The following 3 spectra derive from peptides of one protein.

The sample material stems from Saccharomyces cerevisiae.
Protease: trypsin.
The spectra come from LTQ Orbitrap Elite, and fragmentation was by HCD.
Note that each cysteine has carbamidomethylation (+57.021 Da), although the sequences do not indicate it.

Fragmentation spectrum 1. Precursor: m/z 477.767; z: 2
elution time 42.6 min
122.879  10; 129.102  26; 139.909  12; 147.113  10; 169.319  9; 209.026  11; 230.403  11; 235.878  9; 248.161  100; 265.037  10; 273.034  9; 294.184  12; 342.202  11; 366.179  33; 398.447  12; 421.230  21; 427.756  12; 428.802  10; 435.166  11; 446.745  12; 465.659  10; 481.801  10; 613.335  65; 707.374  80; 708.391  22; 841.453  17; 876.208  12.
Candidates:
1) LK(+100.02)HIDTK, 0.90
Peak labels: 129.102 = y1-H2O, 147.113 = y1, 248.161 = y2, 342.202 = b2, 366.179 = K(+100.02)H internal, 421.230 = y6²⁺, 613.335 = y5, 707.374 = b5, 841.453 = y6

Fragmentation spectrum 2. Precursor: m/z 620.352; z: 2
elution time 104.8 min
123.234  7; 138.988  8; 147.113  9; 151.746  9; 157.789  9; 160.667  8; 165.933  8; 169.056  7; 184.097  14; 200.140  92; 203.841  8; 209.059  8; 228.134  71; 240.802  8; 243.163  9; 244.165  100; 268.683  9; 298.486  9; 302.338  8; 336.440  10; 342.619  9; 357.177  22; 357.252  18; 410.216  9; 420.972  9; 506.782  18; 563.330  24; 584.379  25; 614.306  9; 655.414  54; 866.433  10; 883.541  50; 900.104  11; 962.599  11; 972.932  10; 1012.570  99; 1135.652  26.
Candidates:
1) NLEK(+100.02)ANLLPK, 0.90
Peak labels: 147.113 = y1, 200.140 = a2, 228.134 = b2, 244.165 = y2, 357.177 = b3, 357.252 = y3, 506.782 = y8²⁺, 563.330 = y9²⁺, 584.379 = y5, 655.414 = y6, 866.433 = b7-NH3, 1012.570 = y8

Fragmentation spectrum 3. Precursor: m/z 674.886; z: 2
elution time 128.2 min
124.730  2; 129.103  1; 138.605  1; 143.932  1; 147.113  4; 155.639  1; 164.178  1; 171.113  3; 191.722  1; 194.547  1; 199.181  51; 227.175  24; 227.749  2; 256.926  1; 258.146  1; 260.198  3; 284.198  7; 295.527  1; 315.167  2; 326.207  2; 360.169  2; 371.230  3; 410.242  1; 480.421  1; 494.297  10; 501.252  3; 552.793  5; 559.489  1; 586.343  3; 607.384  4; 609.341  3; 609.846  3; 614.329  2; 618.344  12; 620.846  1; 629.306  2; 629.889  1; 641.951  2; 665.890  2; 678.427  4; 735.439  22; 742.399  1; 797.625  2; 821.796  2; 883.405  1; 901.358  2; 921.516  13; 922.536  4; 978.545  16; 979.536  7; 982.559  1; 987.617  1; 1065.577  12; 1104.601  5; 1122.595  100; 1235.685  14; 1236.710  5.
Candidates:
1) ILGSGWGAISFLK, 0.99
Peak labels: 129.103 = y1-H2O, 147.113 = y1, 171.113 = LG internal, 199.181 = a2, 227.175 = b2, 258.146 = LGS internal, 260.198 = y2, 284.198 = b3, 315.167 = LGSG internal, 371.230 = b4, 410.242 = b5-H2O, 494.297 = y4, 552.793 = y11-H2O²⁺, 607.384 = y5, 609.341 = y12-H2O²⁺, 609.846 = y12-H2O²⁺ isotope, 614.329 = b6, 618.344 = y12²⁺, 665.890 = parent-H2O²⁺, 678.427 = y6, 735.439 = y7, 742.399 = b8, 921.516 = y8, 978.545 = y9, 1065.577 = y10, 1122.595 = y11, 1235.685 = y12

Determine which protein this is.
Rotenone-insensitive NADH-ubiquinone oxidoreductase, mitochondrial (NDI1, P32340).

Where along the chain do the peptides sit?
ILGSGWGAISFLK (58-70), LKHIDTK (69-75), NLEKANLLPK (211-220).

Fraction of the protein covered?
5% of the sequence (28 out of 513 residues).